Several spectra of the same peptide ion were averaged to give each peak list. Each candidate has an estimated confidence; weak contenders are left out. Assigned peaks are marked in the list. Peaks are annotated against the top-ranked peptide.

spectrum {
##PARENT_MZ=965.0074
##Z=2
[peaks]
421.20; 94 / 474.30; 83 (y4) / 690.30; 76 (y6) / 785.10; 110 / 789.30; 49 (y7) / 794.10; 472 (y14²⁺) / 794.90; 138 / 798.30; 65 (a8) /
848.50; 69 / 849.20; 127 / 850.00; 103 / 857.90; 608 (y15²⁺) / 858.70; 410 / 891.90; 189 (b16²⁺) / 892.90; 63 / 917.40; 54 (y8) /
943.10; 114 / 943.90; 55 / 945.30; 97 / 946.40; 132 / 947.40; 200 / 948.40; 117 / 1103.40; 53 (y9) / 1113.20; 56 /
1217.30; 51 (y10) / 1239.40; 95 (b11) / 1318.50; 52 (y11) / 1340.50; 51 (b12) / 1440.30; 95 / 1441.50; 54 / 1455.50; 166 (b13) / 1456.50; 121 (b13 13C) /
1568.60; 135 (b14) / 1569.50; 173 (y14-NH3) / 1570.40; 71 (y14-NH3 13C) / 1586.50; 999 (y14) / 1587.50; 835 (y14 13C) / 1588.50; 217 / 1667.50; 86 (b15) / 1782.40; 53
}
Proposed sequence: TIKPGNTNWQVTDIVDK
Probability: 99%
Other possibilities: nothing close
Modifications: none
Elemental formula: C85H137N23O28
Explained intensity: 66%
Backbone bonds with an ion: 13 of 16
Protein match: Curved DNA-binding protein (cdb4, Q09184)
Location: 158-174
Stretches of unproven order: T1-I2, P4-N6

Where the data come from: The sample was sourced from Schizosaccharomyces pombe. MS2 fragmentation method: CID. The fragment scans are low resolution (about ±0.5 m/z).